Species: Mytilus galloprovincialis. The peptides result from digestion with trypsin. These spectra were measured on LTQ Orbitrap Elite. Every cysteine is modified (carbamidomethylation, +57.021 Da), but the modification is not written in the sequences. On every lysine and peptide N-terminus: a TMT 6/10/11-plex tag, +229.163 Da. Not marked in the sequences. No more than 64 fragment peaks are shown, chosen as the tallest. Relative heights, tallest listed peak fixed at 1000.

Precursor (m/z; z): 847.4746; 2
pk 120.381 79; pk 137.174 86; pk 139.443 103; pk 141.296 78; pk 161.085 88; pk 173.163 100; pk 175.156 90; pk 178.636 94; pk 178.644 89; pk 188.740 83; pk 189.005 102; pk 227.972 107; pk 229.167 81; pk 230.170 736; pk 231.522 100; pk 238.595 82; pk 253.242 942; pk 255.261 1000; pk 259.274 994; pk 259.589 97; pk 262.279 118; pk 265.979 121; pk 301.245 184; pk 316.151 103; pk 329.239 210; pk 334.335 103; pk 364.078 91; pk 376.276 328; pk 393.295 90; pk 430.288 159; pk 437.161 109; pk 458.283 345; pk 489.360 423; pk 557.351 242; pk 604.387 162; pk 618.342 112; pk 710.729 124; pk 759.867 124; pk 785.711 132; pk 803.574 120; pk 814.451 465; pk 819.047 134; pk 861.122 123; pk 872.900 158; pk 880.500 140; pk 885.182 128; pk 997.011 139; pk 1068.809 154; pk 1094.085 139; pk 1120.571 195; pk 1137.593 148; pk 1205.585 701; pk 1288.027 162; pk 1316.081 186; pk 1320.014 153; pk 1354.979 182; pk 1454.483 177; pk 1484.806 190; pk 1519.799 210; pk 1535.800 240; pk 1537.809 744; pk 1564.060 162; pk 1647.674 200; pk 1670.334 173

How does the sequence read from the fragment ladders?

The precursor ion (m/z 847.4746, charge 2+) has a neutral mass of 1692.935 Da.

y series | from C-terminus | start H2O + H+ (19.018):
y1 376.276: +357.258 = K(+229.16)
y2 489.360: +113.084 = L/I
y3 604.387: +115.027 = D
y5 880.500: +276.113 = possibly E + F
y7 1137.593: +257.093 = possibly C(+57.02) + P, or E + Q
Delta mass, final y ion to intact peptide (MH+): 556.35 = a stretch that the mass alone does not identify

From a start of one proton (1.007), the b ions read from the N-terminal end:
b1 329.239: +328.232 = V with the terminal +229.16
b2 458.283: +129.044 = E
b3 557.351: +99.068 = V
b5 814.451: +257.100 = possibly A + W, or C(+57.02) + P, or E + Q
b 1205.585: +391.134 = a stretch that the mass alone does not identify
From the last b ion to the whole peptide (MH+ - H2O): 470.35 = possibly K(+229.16) + L/I

That gives VEV<257.100><276.113>DLK; these steps do not settle the rest. Mass does not tell L from I, so L stands for either.

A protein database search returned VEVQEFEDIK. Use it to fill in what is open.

Gap 257.100 -> QE (257.101)
Gap 276.113 -> FE (276.111)
The whole peptide comes to 1692.934 Da, against 1692.935 measured.

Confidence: 0.99
Ions assigned:
whole tag	230.170
a1	301.245
b1	329.239
y1	376.276
a2	430.288
b2	458.283
y2	489.360
b3	557.351
y3	604.387
b5	814.451
y5	880.500
y7-NH3	1120.571
y7	1137.593
b8	1205.585